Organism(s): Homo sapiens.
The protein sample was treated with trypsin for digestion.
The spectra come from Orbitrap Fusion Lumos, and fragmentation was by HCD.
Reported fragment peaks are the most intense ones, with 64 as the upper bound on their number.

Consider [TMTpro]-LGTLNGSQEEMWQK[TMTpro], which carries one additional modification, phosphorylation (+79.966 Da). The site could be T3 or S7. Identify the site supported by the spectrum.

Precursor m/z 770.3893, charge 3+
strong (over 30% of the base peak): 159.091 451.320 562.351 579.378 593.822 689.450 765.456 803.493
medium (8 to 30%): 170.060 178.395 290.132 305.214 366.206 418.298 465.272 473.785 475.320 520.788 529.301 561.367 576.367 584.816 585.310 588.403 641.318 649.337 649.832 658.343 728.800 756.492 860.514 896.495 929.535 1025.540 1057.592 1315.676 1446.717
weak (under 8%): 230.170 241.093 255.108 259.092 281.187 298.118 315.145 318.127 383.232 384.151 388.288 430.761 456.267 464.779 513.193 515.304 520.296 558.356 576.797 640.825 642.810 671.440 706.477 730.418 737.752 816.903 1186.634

What is seen for b(3)+ at 576.367, b(4)+ at 689.450 and b(5)+ at 803.493 fits S7 and does not fit T3. S7 is the modified position, so the peptide reads [TMTpro]-LGTLNGS[Phospho]QEEMWQK[TMTpro].

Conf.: near certain, 99%
Identified fragments: y(1)+ = 451.320, y(2)+ = 579.378, y(3)+ = 765.456, imm W = 159.091, b(4)+ = 689.450, b(5)+ = 803.493, y(2)-NH3+ = 562.351, b(3)+ = 576.367, y(4)+ = 896.495, b(1)+ = 418.298, b(8)-H3PO4+ = 1057.592, b(10)-H3PO4+ = 1315.676, b(7)-H3PO4+ = 929.535, b(11)-H3PO4+ = 1446.717, y(5)+ = 1025.540, b(2)+ = 475.320, cleaved tag = 305.214, y(2)-H2O+ = 561.367, internal MW-CO = 290.132, b(6)+ = 860.514, b(9)-H3PO4+ = 1186.634, internal EE = 259.092, b(4)-H2O+ = 671.440, internal MW = 318.127, internal WQ = 315.145, y(3)++ = 383.232, b(3)-H2O+ = 558.356